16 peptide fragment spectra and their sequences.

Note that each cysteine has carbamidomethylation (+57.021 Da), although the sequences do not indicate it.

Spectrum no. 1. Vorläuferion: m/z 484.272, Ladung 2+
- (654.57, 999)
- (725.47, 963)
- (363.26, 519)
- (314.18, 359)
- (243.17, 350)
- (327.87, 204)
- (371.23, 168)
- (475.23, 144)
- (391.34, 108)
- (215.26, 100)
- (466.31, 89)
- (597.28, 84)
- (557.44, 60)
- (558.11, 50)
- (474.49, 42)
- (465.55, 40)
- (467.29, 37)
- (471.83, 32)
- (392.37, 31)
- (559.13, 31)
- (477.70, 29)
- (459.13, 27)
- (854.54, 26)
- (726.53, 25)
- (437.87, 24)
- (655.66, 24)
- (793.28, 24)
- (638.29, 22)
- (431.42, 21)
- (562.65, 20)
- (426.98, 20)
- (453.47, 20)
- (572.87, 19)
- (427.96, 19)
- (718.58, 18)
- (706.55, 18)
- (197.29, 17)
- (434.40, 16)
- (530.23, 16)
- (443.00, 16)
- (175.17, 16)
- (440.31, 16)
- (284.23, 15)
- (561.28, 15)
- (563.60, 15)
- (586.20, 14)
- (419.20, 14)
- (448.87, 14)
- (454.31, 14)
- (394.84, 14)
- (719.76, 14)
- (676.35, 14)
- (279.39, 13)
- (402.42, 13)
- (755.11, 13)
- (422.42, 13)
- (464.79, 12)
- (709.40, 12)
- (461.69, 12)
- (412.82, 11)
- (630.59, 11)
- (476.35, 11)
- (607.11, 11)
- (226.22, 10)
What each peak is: y3 +PVR at 371.23 | y4 +W at 557.44 | y5 +P at 654.57 | y5++ at 327.87 | y6 +A at 725.47 | y6++ at 363.26 | y7 +E at 854.54 | b2 +IE at 243.17 | b3 +A at 314.18 | b5 +PW at 597.28 | a2 at 215.26 | prec-H2O++ at 475.23 | y5 isotope at 655.66 | y6 isotope at 726.53
Rank 1: IEAPWPVR
Confidence in the match: 0.99
Molecular formula: C46H70N12O11; Backbone bonds with an ion: 5 of 7; Residues the ladder does not order: P6-R8

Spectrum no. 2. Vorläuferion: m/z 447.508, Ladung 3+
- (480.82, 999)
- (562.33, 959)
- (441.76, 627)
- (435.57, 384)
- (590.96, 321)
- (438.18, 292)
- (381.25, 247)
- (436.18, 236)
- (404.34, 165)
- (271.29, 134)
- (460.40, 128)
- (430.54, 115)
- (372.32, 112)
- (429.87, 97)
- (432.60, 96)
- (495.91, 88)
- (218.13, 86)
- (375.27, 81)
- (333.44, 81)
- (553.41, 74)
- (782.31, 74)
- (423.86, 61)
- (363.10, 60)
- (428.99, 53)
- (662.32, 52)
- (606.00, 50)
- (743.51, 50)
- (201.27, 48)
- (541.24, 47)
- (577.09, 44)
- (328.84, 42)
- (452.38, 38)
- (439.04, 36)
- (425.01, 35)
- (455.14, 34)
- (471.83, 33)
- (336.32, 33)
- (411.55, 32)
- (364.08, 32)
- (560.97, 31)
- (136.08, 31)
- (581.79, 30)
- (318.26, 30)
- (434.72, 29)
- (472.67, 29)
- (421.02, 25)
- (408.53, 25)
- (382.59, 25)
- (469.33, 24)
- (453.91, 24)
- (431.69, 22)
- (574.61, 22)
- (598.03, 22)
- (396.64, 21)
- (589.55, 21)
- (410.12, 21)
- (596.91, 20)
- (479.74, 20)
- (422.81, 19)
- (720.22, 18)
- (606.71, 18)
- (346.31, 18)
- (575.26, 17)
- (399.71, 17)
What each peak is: y3 +SAR at 333.44 | y4 +A at 404.34 | y5++ +H at 271.29 | y6++ +D at 328.84 | y7 +S at 743.51 | y7++ at 372.32 | y8++ +C at 452.38 | y9++ +G at 480.82 | y10++ +Y at 562.33 | y10+++ at 375.27 | y11++ +G at 590.96 | b2 +CG at 218.13 | b3 +Y at 381.25 | b4 +G at 438.18 | b8++ at 469.33 | b7-H2O at 782.31 | b8-H2O++ at 460.40 | b9-H2O++ at 495.91 | prec-H2O+++ at 441.76 | imm(Y) at 136.08 | b4 isotope at 439.04
Rank 1: CGYGCSDHASAR
Confidence in the match: 0.99
Molecular formula: C51H77N19O20S2; Backbone bonds with an ion: 9 of 11; Residues the ladder does not order: S10-R12

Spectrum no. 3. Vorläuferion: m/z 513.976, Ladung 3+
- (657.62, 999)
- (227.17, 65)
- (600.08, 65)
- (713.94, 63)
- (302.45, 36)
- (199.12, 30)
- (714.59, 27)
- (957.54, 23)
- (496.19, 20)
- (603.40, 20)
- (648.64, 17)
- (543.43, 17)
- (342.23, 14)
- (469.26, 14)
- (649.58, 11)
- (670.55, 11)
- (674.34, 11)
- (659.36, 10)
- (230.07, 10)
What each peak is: y5 at 603.40 | y5++ at 302.45 | y9 at 957.54 | y11++ +IK at 600.08 | y12++ +D at 657.62 | y13++ +L at 713.94 | b2 +LL at 227.17 | b3 +D at 342.23 | a2 at 199.12
Rank 1: LLDIKPADAPVIFK
Confidence in the match: 0.99
Molecular formula: C74H122N16O19; Backbone bonds with an ion: 5 of 13; Residues the ladder does not order: I4-K5, P6-A9, P10-K14

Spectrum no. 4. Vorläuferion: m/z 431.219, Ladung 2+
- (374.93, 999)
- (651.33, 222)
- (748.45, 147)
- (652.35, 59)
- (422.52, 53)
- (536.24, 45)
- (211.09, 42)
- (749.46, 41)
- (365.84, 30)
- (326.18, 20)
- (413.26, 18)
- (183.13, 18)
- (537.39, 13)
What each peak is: y6 at 536.24 | y7 +D at 651.33 | y8 +P at 748.45 | y8++ at 374.93 | b2 +LP at 211.09 | b3 +D at 326.18 | y8-H2O++ at 365.84 | a2 at 183.13 | y6 isotope at 537.39 | y7 isotope at 652.35 | y8 isotope at 749.46
Rank 1: LPDGSSGTK
Confidence in the match: 0.90
Molecular formula: C35H60N10O15; Backbone bonds with an ion: 3 of 8; Residues the ladder does not order: G4-K9

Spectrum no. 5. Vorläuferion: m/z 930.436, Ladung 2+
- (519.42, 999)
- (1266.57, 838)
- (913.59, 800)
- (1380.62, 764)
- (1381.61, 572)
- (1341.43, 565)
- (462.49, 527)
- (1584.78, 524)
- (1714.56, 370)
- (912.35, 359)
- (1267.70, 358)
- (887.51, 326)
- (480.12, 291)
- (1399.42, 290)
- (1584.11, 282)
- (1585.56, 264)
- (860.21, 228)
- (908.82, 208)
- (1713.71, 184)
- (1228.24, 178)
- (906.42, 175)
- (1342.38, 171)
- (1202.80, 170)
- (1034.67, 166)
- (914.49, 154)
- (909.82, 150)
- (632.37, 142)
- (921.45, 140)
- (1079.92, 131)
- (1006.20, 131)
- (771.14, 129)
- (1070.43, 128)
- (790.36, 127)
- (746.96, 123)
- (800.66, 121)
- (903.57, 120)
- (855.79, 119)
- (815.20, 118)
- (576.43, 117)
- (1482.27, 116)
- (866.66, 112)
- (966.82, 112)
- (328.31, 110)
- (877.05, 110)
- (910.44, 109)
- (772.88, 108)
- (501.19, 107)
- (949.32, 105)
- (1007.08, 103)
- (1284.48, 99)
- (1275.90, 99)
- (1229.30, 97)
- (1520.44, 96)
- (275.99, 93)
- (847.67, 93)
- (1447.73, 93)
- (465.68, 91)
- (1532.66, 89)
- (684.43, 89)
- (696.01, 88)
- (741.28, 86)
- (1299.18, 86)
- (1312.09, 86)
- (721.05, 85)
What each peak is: y2 +EK at 275.99 | y3 +W at 462.49 | y4 +G at 519.42 | y5 +L at 632.37 | y7 +DY at 910.44 | y8 +C at 1070.43 | y10 +PV at 1266.57 | y11 +N at 1380.62 | y12++ +T at 741.28 | b5 at 480.12 | b8 +NPV at 790.36 | b12 at 1341.43 | b14 +GW at 1584.78 | b15 +E at 1713.71 | y4-H2O at 501.19 | b6-H2O or y9-H2O++ at 576.43 | prec-H2O++ at 921.45 | y10 isotope at 1267.70 | b12 isotope at 1342.38 | y11 isotope at 1381.61
Rank 1: (-17.03)-QGPLTNPVCDYLGWEK
Confidence in the match: 0.99
Molecular formula: C84H122N20O26S; Backbone bonds with an ion: 10 of 15; Residues the ladder does not order: Q1-L4, P7-V8, D10-Y11

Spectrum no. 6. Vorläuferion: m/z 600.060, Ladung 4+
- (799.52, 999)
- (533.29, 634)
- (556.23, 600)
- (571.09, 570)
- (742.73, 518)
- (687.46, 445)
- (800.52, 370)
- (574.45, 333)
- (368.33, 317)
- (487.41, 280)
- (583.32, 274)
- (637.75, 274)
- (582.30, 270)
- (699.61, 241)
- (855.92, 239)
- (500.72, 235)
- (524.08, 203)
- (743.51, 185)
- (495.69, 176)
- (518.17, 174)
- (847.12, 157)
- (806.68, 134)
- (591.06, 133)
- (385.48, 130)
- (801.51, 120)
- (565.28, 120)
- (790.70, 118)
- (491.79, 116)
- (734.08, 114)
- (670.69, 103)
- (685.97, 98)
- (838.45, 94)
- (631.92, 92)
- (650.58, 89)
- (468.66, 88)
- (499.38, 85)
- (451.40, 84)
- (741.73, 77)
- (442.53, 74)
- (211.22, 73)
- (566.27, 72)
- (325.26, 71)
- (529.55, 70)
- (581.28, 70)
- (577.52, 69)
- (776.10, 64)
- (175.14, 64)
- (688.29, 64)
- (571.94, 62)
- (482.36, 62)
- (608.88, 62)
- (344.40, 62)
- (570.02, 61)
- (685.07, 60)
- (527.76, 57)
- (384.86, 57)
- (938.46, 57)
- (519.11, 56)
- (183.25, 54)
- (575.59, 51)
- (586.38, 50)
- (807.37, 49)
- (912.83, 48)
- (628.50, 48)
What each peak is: y5 at 487.41 | y6 +S at 574.45 | y7 +I at 687.46 | y7++ at 344.40 | y14++ at 699.61 | y16++ +DV at 806.68 | b6 at 582.30 | b9++ +GFD at 451.40 | b10++ +V at 500.72 | b12++ +GN at 586.38 | b14++ +AQ at 685.97 | b15++ +N at 742.73 | b16++ +I at 799.52 | b17++ +L at 855.92 | b6-NH3 at 565.28 | b15-H2O++ at 734.08 | b17-H2O++ at 847.12 | y6 isotope at 575.59 | y7 isotope at 688.29
Rank 1: GGHNTDGFDVGNAQNILISGAIVK
Confidence in the match: 0.99
Molecular formula: C103H165N31O35; Backbone bonds with an ion: 11 of 23; Residues the ladder does not order: G1-D6, G7-F8, G11-N12, A13-Q14, G20-K24

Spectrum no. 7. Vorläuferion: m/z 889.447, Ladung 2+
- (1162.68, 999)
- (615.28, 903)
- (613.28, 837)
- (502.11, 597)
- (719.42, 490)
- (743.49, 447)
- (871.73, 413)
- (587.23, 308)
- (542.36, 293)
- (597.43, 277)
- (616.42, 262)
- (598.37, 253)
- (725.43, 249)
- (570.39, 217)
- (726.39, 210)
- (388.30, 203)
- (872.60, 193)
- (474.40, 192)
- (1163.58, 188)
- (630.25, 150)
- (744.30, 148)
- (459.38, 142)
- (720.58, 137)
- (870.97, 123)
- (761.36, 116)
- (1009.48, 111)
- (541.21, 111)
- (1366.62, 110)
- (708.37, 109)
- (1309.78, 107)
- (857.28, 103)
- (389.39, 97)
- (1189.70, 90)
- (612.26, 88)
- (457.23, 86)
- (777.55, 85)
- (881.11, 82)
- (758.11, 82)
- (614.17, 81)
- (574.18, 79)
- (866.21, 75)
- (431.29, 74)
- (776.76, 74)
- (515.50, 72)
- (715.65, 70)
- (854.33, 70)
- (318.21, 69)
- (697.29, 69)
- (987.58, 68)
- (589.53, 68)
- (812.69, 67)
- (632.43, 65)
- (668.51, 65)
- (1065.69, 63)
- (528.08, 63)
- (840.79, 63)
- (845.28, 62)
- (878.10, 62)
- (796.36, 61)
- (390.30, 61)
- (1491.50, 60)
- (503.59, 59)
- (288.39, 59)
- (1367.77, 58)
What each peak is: y2 +IR at 288.39 | y4 +WD at 589.53 | y8 at 1065.69 | y9 +P at 1162.68 | y10 +F at 1309.78 | y11 +G at 1366.62 | y13++ +AD at 776.76 | b12 at 1189.70 | y9 isotope at 1163.58 | y11 isotope at 1367.77
Rank 1: GPAADGFPVTYIWDIR
Confidence in the match: 0.85
Next best: something else (confidence 0.15)
Molecular formula: C84H120N20O23; Backbone bonds with an ion: 7 of 15; Residues the ladder does not order: G1-A3, A4-D5, V9-I12, W13-D14, I15-R16

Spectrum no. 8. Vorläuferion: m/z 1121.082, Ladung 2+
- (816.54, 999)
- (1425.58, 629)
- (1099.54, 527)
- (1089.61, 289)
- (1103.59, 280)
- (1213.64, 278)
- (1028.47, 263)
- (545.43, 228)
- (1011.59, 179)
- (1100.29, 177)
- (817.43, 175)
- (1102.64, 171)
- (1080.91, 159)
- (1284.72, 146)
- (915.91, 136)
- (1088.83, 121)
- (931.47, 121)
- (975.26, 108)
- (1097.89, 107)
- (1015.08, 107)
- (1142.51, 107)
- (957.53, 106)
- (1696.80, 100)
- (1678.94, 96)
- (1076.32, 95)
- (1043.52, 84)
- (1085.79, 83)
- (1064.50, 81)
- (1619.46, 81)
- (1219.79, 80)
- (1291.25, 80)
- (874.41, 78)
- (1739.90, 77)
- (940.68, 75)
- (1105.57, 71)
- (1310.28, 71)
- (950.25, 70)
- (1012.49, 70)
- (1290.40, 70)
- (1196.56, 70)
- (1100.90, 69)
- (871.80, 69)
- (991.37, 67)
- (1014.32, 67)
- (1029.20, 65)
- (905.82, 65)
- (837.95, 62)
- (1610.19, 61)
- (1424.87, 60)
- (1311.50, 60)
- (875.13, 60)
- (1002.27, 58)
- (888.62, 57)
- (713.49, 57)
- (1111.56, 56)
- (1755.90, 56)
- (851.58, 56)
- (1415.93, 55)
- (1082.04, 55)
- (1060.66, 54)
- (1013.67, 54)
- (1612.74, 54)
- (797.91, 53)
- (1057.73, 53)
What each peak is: y5 at 545.43 | y8 +PSS at 816.54 | y9 +D at 931.47 | y11 +PA at 1099.54 | y12 +N at 1213.64 | y13 +A at 1284.72 | y21++ at 1064.50 | b9 at 957.53 | b10 +A at 1028.47 | b11 +N at 1142.51 | b14 +PAD at 1425.58 | b17 +PSS at 1696.80 | y12-NH3 at 1196.56 | b7-H2O at 713.49 | b9-NH3 at 940.68 | b10-NH3 at 1011.59 | b17-H2O at 1678.94 | y8 isotope at 817.43 | b10-NH3 isotope at 1012.49
Rank 1: NVIGVTM(+15.99)LLANPADPSSPTTAR
Confidence in the match: 0.90
Molecular formula: C95H161N27O33S; Backbone bonds with an ion: 7 of 21; Residues the ladder does not order: V2-L9, P12-A13, P15-S17, P18-R22

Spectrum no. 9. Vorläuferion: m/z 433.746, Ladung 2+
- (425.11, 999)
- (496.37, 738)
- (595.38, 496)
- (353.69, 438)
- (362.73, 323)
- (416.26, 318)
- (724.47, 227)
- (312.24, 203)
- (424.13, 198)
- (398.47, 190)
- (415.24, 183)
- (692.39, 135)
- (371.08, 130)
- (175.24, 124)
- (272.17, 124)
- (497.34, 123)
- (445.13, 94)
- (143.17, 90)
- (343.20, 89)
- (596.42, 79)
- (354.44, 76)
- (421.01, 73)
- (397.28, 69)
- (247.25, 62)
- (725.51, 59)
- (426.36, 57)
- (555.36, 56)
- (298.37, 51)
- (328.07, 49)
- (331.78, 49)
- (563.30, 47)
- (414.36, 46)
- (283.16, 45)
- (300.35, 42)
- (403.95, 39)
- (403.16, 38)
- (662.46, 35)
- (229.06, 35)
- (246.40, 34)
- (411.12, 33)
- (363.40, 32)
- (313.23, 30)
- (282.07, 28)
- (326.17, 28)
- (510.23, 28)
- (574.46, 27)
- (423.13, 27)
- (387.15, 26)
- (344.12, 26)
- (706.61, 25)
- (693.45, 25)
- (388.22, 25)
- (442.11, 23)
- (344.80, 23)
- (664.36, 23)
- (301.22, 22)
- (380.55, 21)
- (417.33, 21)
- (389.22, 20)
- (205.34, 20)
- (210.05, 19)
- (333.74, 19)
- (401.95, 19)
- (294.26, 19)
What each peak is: y1 +R at 175.24 | y2 +H at 312.24 | y4 +AL at 496.37 | y5 +V at 595.38 | y6 +E at 724.47 | y6++ at 362.73 | y7++ +A at 398.47 | b2 +AA at 143.17 | b3 +E at 272.17 | b6 +VAL at 555.36 | b7 +H at 692.39 | y2-H2O at 294.26 | a4 at 343.20 | prec-H2O++ at 425.11 | y4 isotope at 497.34 | y5 isotope at 596.42 | b7 isotope at 693.45 | y6 isotope at 725.51
Rank 1: AAEVALHR
Confidence in the match: 0.99
Molecular formula: C37H63N13O11; Backbone bonds with an ion: 6 of 7; Residues the ladder does not order: A5-L6

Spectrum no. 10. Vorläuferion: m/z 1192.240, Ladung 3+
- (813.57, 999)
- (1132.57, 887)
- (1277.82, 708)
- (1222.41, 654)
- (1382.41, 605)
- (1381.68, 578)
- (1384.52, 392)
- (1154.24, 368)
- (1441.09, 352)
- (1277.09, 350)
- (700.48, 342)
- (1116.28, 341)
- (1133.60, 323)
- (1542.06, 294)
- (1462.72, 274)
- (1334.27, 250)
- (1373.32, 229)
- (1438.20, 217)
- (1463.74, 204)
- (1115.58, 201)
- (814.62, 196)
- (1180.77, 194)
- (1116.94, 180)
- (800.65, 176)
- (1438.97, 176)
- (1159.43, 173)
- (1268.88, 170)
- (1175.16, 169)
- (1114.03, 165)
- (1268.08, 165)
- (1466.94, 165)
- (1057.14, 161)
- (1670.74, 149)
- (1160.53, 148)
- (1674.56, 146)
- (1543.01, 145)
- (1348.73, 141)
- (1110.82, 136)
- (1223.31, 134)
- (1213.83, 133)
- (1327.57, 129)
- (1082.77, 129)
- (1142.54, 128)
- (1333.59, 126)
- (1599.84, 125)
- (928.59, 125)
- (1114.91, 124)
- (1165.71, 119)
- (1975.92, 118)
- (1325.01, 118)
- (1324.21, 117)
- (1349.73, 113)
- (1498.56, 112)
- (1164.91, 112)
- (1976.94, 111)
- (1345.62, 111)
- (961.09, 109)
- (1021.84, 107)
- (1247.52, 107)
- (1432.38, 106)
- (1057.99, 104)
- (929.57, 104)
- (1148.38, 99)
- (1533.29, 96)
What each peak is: y7 at 700.48 | y8 +I at 813.57 | y9 +D at 928.59 | y11 +GF at 1132.57 | y12 +D at 1247.52 | y13 +T at 1348.73 | y14 +N at 1462.72 | y15 +H at 1599.84 | y16 +A at 1670.74 | y20++ at 1021.84 | y25++ at 1277.09 | y26++ +L at 1333.59 | y27++ +T at 1384.52 | y28++ +L at 1441.09 | y28+++ at 961.09 | y29++ +D at 1498.56 | y31+++ +YS at 1082.77 | y33+++ +IT at 1154.24 | b10 at 1159.43 | b12 +SV at 1345.62 | b19 at 1975.92 | b20++ +H at 1057.14 | b21++ +N at 1114.03 | b23++ +TD at 1222.41 | b25++ +GF at 1324.21 | b26++ +D at 1381.68 | b27++ +I at 1438.20 | b28++ +G at 1466.94 | y22++ or y11-NH3 at 1115.58 | y30++ or b30-H2O++ at 1542.06 | y8 isotope at 814.62 | y11 isotope at 1133.60 | b10 isotope at 1160.53 | y13 isotope at 1349.73 | y14 isotope at 1463.74 | b19 isotope at 1976.94
Rank 1: DITYSDLTLHSVSTSANVAHNTDGFDIGPASNVR
Confidence in the match: 0.99
Molecular formula: C152H236N44O56; Backbone bonds with an ion: 20 of 33; Residues the ladder does not order: I2-T3, Y4-S5, S11-V12, S13-T14, S15-V18, G24-F25, P29-R34

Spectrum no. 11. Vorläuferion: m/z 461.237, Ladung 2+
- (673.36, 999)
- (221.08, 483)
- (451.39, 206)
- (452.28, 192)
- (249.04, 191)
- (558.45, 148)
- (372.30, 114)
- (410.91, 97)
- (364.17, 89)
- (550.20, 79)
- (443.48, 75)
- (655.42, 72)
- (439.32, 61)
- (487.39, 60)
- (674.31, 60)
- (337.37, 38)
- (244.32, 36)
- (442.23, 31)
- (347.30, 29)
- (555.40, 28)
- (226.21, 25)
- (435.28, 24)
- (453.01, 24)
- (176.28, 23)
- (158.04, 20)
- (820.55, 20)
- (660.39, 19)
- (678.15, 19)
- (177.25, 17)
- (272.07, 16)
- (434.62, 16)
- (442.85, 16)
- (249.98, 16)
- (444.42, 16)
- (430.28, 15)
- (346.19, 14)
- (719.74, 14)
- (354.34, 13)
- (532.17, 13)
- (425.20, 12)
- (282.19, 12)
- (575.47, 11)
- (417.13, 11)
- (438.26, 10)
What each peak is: y3 +KPK at 372.30 | y4 +D at 487.39 | y5 +A at 558.45 | y6 +D at 673.36 | y6++ at 337.37 | y7++ +F at 410.91 | b2 +TF at 249.04 | b3 +D at 364.17 | b4 +A at 435.28 | b5 +D at 550.20 | y2-H2O at 226.21 | y6-H2O at 655.42 | a2 at 221.08 | y6 isotope at 674.31
Rank 1: TFDADKPK
Confidence in the match: 0.99
Molecular formula: C41H64N10O14; Backbone bonds with an ion: 5 of 7; Residues the ladder does not order: K6-K8

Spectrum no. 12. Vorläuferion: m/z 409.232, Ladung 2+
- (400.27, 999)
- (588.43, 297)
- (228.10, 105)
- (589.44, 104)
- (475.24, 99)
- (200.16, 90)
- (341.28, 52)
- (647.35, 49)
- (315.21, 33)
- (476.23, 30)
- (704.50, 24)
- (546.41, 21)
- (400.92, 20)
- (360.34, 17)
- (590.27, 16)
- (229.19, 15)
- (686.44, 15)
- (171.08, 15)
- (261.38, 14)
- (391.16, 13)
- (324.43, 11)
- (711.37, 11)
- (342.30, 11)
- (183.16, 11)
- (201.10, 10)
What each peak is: y5 at 546.41 | y6 +T at 647.35 | y7 +G at 704.50 | y6-H2O++ at 315.21 | prec-H2O++ at 400.27
Rank 1: LGTWVGGK
Confidence in the match: 0.99
Molecular formula: C38H60N10O10; Backbone bonds with an ion: 3 of 7; Residues the ladder does not order: W4-K8

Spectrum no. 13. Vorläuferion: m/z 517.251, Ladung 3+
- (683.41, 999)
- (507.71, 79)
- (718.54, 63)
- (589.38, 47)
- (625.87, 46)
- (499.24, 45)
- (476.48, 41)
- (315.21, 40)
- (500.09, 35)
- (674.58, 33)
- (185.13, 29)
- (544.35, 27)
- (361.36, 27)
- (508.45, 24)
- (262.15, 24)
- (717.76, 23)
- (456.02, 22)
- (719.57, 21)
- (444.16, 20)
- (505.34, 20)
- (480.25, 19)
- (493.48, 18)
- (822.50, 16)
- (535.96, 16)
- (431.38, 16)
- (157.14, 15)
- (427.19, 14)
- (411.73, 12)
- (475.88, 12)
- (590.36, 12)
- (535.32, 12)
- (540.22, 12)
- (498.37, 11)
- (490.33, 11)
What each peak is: y10++ at 544.35 | y11++ +Y at 625.87 | y12++ +D at 683.41 | y12+++ at 456.02 | b2 +AL at 185.13
Rank 1: ALDYQHPAYTTGGR
Confidence in the match: 0.90
Molecular formula: C68H100N20O22; Backbone bonds with an ion: 3 of 13; Residues the ladder does not order: A1-L2, Q5-R14

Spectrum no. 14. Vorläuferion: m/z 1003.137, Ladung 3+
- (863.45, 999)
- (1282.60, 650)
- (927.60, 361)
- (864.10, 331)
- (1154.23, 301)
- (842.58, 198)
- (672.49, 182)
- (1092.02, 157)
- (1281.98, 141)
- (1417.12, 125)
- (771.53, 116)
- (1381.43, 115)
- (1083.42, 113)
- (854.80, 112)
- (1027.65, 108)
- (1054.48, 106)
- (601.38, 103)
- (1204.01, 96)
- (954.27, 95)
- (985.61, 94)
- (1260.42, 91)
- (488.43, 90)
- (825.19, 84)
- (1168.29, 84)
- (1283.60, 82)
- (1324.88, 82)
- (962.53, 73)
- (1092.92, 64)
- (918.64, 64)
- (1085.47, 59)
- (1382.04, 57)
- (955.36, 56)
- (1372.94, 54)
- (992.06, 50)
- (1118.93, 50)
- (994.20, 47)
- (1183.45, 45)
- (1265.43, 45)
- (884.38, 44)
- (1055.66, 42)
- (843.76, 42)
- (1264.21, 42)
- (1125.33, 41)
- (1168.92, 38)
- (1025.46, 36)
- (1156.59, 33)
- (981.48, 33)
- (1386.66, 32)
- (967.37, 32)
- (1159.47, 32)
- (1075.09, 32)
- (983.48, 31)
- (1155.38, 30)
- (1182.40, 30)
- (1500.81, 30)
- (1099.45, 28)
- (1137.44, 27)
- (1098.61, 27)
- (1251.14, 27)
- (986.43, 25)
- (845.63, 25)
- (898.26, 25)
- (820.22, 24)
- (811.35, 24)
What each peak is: y4 at 488.43 | y5 +L at 601.38 | y6 +A at 672.49 | y7 +V at 771.53 | y8 +A at 842.58 | y12 at 1156.59 | y14 +DD at 1386.66 | y15 +N at 1500.81 | y18++ +PGA at 863.45 | y19++ +Q at 927.60 | y20++ +E at 992.06 | y21++ +A at 1027.65 | y22++ +E at 1092.02 | b9 at 1025.46 | b11 +EQ at 1282.60 | b15++ at 811.35 | b22++ at 1118.93 | b24++ +VA at 1204.01 | b25++ +L at 1260.42 | b28++ +ELA at 1417.12 | b10-NH3 at 1137.44 | b21++ or y22-H2O++ at 1083.42 | y8 isotope at 843.76 | b11 isotope at 1283.60
Rank 1: VSDVM(+15.99)NYEAEQPGANDDASGVAVALELAR
Confidence in the match: 0.99
Molecular formula: C125H199N35O49S; Backbone bonds with an ion: 14 of 28; Residues the ladder does not order: V1-Y7, P12-A14, A18-V21, E26-A28

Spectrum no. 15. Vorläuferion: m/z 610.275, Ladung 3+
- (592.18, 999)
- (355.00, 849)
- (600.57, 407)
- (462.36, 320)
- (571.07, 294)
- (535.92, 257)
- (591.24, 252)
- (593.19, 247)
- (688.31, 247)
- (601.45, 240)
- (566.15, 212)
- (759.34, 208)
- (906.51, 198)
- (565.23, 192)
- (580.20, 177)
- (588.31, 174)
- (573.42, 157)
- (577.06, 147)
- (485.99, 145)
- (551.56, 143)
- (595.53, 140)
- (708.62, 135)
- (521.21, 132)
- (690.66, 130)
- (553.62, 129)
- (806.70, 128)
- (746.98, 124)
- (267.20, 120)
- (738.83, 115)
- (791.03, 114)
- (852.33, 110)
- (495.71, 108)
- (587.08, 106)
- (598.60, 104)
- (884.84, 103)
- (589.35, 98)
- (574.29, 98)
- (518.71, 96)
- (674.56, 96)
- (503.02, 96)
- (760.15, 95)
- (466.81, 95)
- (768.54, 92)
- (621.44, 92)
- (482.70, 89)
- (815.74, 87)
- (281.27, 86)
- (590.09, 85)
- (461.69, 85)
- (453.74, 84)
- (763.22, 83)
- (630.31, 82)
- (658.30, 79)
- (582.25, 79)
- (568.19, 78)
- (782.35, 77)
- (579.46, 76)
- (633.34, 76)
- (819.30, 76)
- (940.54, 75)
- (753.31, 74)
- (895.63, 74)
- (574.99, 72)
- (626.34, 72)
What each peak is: y4 at 573.42 | y5 +D at 688.31 | y6 +A at 759.34 | y7 +F at 906.51 | b7 at 852.33 | b9++ +AF at 535.92 | b4 or b8++ at 462.36 | y6 isotope at 760.15
Rank 1: VM(+15.99)QSGWFAFADDPWR
Confidence in the match: 0.90
Molecular formula: C85H113N21O23S; Backbone bonds with an ion: 5 of 14; Residues the ladder does not order: V1-F7, D12-R15

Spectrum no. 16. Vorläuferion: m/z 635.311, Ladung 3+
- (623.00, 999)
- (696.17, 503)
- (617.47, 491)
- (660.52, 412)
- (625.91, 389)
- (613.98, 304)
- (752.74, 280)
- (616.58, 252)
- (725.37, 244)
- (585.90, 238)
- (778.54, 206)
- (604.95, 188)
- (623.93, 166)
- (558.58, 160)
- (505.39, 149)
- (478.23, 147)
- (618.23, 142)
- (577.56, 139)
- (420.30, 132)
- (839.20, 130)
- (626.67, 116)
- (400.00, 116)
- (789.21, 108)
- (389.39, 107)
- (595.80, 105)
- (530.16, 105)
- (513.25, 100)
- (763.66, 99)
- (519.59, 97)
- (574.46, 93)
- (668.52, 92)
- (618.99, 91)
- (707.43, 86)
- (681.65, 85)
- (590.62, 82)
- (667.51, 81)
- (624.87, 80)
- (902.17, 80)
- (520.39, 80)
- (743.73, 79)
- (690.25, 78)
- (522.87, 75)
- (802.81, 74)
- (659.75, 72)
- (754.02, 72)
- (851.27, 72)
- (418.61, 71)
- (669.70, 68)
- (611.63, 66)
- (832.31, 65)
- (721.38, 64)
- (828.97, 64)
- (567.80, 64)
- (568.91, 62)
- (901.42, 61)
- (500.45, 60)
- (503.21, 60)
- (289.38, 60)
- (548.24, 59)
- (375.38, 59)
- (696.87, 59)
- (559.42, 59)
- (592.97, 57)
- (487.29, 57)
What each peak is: y5 at 505.39 | y6 +Y at 668.52 | y7 +G at 725.37 | y10++ +NFE at 558.58 | y11++ +E at 623.00 | y12++ +F at 696.17 | y13++ +L at 752.74 | b5 at 513.25 | b6 +F at 660.52 | b10++ at 590.62 | y5-H2O at 487.29 | y7-H2O at 707.43 | y11-H2O++ at 613.98 | b14-H2O++ at 778.54
Rank 1: VSNVLFENFEGYSSGVR
Confidence in the match: 0.99
Molecular formula: C85H126N22O28; Backbone bonds with an ion: 7 of 16; Residues the ladder does not order: V1-V4, N8-E10, S13-R17

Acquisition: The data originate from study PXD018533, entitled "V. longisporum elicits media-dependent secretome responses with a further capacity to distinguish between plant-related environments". The sample originates from Verticillium longisporum. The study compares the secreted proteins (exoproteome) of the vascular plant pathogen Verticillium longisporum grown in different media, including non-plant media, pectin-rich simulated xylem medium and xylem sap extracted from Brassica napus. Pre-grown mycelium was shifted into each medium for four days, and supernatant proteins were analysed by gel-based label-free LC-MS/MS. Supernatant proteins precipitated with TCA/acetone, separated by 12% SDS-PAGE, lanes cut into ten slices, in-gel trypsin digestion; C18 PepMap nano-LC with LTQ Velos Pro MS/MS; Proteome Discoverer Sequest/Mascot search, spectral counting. Sample details: strain: Vl43; material: culture supernatant (exoproteome); medium: simulated xylem medium; time: 4 days in test medium after 4 days pre-culture. Protein digestion was performed with trypsin. Spectra were recorded on LTQ Orbitrap Velos using CID fragmentation. Expect fragment mass errors of up to 0.5 m/z.